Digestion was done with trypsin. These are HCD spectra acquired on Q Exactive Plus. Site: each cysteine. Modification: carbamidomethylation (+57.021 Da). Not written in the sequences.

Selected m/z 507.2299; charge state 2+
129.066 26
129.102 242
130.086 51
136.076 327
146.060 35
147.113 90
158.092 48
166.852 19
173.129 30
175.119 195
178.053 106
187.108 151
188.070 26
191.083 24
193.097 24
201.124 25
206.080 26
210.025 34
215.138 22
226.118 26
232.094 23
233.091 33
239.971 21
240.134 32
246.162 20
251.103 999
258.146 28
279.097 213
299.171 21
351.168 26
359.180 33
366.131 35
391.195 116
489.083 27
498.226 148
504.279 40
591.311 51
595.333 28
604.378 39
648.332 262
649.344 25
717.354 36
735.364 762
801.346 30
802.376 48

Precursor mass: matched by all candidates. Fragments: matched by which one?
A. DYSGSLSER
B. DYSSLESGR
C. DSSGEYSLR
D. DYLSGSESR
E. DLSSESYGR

Pick A, DYSGSLSER. b and y ions matched in the spectrum: 8 for A, 5 for B, 1 for C, 4 for D and 1 for E.

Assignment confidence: confident
Peak assignments:
251.103 → a2
735.364 → y7
136.076 → immonium Y
648.332 → y6
279.097 → b2
175.119 → y1
498.226 → precursor-H2O²⁺
391.195 → y3
591.311 → y5
158.092 → y1-NH3
504.279 → y4
717.354 → y7-H2O
366.131 → b3
359.180 → y7-H2O²⁺
240.134 → internal GSL-H2O
173.129 → internal SL-CO
258.146 → internal GSL
201.124 → internal SL
232.094 → internal SGS